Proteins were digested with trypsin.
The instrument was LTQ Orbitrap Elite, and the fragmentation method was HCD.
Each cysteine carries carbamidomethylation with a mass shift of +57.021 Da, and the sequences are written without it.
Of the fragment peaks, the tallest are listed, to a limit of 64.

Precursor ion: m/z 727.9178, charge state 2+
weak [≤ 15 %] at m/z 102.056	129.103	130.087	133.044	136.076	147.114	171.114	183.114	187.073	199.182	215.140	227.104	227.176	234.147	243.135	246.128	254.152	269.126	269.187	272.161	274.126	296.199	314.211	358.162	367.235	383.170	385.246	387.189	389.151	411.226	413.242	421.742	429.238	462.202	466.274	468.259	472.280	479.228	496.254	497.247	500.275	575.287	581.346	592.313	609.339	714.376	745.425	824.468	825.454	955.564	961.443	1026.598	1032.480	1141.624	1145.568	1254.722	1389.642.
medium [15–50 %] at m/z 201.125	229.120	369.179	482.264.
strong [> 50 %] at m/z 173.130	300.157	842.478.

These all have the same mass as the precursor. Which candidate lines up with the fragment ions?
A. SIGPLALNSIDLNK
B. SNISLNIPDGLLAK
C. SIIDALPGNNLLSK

C: SIIDALPGNNLLSK. Matching b and y ions: 3 for A, 1 for B and 13 for C.

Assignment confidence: 99%
Peaks accounted for: y1 = 147.114, y2 = 234.147, y7 = 745.425, y8 = 842.478, y8++ = 421.742, y9 = 955.564, y10 = 1026.598, y11 = 1141.624, y12 = 1254.722, b2 = 201.125, b3 = 314.211, b4 = 429.238, b5 = 500.275, y1-H2O = 129.103, y1-NH3 = 130.087, y8-H2O = 824.468, y8-NH3 = 825.454, b2-H2O = 183.114, b3-H2O = 296.199, b4-H2O = 411.226, b5-H2O = 482.264, a2 = 173.130, a5 = 472.280, int DA = 187.073, int II-CO = 199.182, int II = 227.176, int ID = 229.120, int PGN = 269.126, int IDA = 300.157, int PGNN = 383.170, int IIDA = 413.242, int PGNNL = 496.254, int PGNNLL = 609.339